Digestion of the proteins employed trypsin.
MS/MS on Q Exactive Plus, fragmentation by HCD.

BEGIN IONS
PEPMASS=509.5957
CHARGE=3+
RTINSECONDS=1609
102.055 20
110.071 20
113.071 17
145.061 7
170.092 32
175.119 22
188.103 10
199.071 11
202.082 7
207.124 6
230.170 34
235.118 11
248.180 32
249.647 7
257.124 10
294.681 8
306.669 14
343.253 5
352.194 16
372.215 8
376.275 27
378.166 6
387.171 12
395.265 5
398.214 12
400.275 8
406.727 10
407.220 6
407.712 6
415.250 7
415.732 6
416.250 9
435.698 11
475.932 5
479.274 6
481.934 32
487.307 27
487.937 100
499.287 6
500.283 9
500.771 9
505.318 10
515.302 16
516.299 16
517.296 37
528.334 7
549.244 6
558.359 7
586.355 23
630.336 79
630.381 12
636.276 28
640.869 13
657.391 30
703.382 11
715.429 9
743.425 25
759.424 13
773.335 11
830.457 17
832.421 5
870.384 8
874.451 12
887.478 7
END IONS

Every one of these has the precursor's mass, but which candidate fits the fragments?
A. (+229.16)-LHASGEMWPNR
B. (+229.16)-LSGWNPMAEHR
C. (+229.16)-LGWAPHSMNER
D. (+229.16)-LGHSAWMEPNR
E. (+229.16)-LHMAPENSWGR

The answer is C.

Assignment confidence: firm
Peak assignments:
- 102.055: immonium E
- 110.071: immonium H
- 175.119: y(1)
- 230.170: cleaved tag
- 343.253: b(1)
- 378.166: y(6)-H2O(2+)
- 387.171: y(6)(2+)
- 400.275: b(2)
- 435.698: y(7)(2+)
- 549.244: y(4)
- 558.359: a(3)
- 586.355: b(3)
- 636.276: y(5)
- 657.391: b(4)
- 773.335: y(6)
- 870.384: y(7)